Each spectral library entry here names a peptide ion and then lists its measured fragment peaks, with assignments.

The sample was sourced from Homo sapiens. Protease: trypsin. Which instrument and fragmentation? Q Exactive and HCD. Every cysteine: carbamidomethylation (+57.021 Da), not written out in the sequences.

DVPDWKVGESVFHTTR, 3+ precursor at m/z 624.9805
x:101.071 | h:12
x:102.055 | h:11 | annotation:immonium E
x:110.071 | h:23 | annotation:immonium H
x:120.081 | h:14 | annotation:immonium F
x:129.102 | h:38
x:145.060 | h:17
x:147.113 | h:10
x:159.092 | h:15 | annotation:immonium W
x:173.128 | h:16
x:175.119 | h:11 | annotation:y1
x:185.092 | h:10 | annotation:internal-PD-CO
x:185.164 | h:11
x:187.108 | h:100 | annotation:a2
x:201.123 | h:13
x:213.087 | h:29 | annotation:internal-PD
x:215.102 | h:11 | annotation:b2
x:216.098 | h:10
x:235.119 | h:13
x:257.640 | h:12 | annotation:y4^2
x:315.181 | h:12 | annotation:internal-WK
x:331.174 | h:13 | annotation:y5^2
x:377.214 | h:15 | annotation:y3
x:399.165 | h:14 | annotation:internal-PDW
x:510.266 | h:36
x:514.273 | h:27 | annotation:y4
x:517.257 | h:10 | annotation:y9^2
x:527.260 | h:14 | annotation:internal-PDWK
x:553.613 | h:68 | annotation:y14^3
x:566.790 | h:18 | annotation:y10^2
x:630.838 | h:18 | annotation:y11^2
x:661.341 | h:28 | annotation:y5
x:714.876 | h:10 | annotation:y12-H2O^2
x:723.875 | h:27 | annotation:y12^2
x:781.389 | h:13 | annotation:y13^2
x:793.396 | h:25
x:794.401 | h:32
x:829.914 | h:34 | annotation:y14^2
x:847.440 | h:12 | annotation:y7
x:1033.502 | h:48 | annotation:y9
x:1132.571 | h:39 | annotation:y10
Chance of being right: 99%

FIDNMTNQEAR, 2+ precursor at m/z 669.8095
x:110.071 | h:8
x:119.826 | h:4
x:120.081 | h:59 | annotation:immonium F
x:129.102 | h:8
x:136.075 | h:4
x:147.113 | h:4
x:175.119 | h:11 | annotation:y1
x:212.103 | h:13
x:213.087 | h:4
x:230.077 | h:5 | annotation:internal-DN
x:230.113 | h:4
x:233.165 | h:70 | annotation:a2
x:246.156 | h:10 | annotation:y2
x:261.159 | h:12 | annotation:b2
x:304.161 | h:4
x:375.198 | h:5 | annotation:y3
x:376.185 | h:5 | annotation:b3
x:433.204 | h:4
x:445.208 | h:5
x:503.256 | h:6 | annotation:y4
x:546.287 | h:7
x:596.350 | h:5
x:617.299 | h:17 | annotation:y5
x:626.285 | h:6
x:718.346 | h:49 | annotation:y6
x:746.404 | h:6
x:807.027 | h:4
x:833.434 | h:13
x:849.386 | h:21 | annotation:y7
x:916.472 | h:6
x:946.408 | h:4 | annotation:b8-H2O
x:963.429 | h:31 | annotation:y8
x:980.469 | h:6
x:1060.446 | h:5 | annotation:y9-H2O
x:1061.430 | h:17 | annotation:y9-NH3
x:1078.456 | h:100 | annotation:y9
x:1089.425 | h:6
x:1174.522 | h:4 | annotation:y10-NH3
x:1191.542 | h:6 | annotation:y10
x:1202.511 | h:4
Chance of being right: 99%

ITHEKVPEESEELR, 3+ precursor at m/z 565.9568
x:110.072 | h:33 | annotation:immonium H
x:142.122 | h:12
x:175.119 | h:30 | annotation:y1
x:187.144 | h:25 | annotation:a2
x:199.108 | h:15 | annotation:internal-PE-CO
x:215.139 | h:14 | annotation:b2
x:227.103 | h:20 | annotation:internal-PE
x:239.114 | h:23 | annotation:internal-TH
x:240.134 | h:10
x:267.109 | h:20 | annotation:internal-HE
x:271.176 | h:10 | annotation:y2-NH3
x:288.203 | h:34 | annotation:y2
x:352.198 | h:10 | annotation:b3
x:356.145 | h:10 | annotation:internal-PEE
x:357.213 | h:15 | annotation:internal-EKV
x:395.204 | h:10 | annotation:internal-HEK
x:417.245 | h:18 | annotation:y3
x:476.261 | h:19
x:481.241 | h:11 | annotation:b4
x:485.727 | h:10 | annotation:y8-H2O^2
x:488.576 | h:14
x:494.273 | h:15 | annotation:internal-HEKV
x:494.578 | h:53 | annotation:y12^3
x:494.732 | h:61 | annotation:y8^2
x:522.257 | h:10
x:528.260 | h:34 | annotation:y13^3
x:546.288 | h:19 | annotation:y4
x:577.308 | h:10
x:595.319 | h:12
x:633.319 | h:61 | annotation:y5
x:690.392 | h:15 | annotation:b6-H2O
x:708.401 | h:18 | annotation:b6
x:741.364 | h:24 | annotation:y12^2
x:744.348 | h:11 | annotation:y6-H2O
x:762.360 | h:60 | annotation:y6
x:791.887 | h:11 | annotation:y13^2
x:891.404 | h:40 | annotation:y7
x:988.456 | h:100 | annotation:y8
x:1087.524 | h:15 | annotation:y9
x:1215.621 | h:15 | annotation:y10
Chance of being right: 99%

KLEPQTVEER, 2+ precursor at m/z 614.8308
x:101.108 | h:5 | annotation:a1
x:110.071 | h:2
x:129.102 | h:36
x:143.118 | h:2
x:175.119 | h:7 | annotation:y1
x:195.113 | h:3
x:197.165 | h:5
x:209.140 | h:2
x:213.123 | h:10
x:224.175 | h:4 | annotation:b2-H2O
x:225.160 | h:3 | annotation:b2-NH3
x:226.118 | h:2 | annotation:internal-PQ
x:237.134 | h:2
x:242.186 | h:6 | annotation:b2
x:304.161 | h:12 | annotation:y2
x:325.223 | h:4
x:336.190 | h:3
x:337.150 | h:2
x:343.235 | h:2 | annotation:a3
x:353.218 | h:13 | annotation:b3-H2O
x:354.202 | h:3 | annotation:b3-NH3
x:371.228 | h:19 | annotation:b3
x:429.719 | h:8 | annotation:y7^2
x:433.204 | h:6 | annotation:y3
x:487.798 | h:4
x:519.255 | h:2 | annotation:b9-NH3^2
x:532.273 | h:3 | annotation:y4
x:552.319 | h:5
x:605.822 | h:2 | annotation:precursor-H2O^2
x:606.318 | h:6 | annotation:precursor-NH3^2
x:633.318 | h:8 | annotation:y5
x:761.377 | h:4 | annotation:y6
x:837.385 | h:3
x:841.406 | h:2 | annotation:y7-NH3
x:858.429 | h:100 | annotation:y7
x:925.498 | h:3 | annotation:b8
x:927.497 | h:2
x:969.463 | h:6 | annotation:y8-H2O
x:987.472 | h:40 | annotation:y8
x:1100.556 | h:27 | annotation:y9
Chance of being right: 99%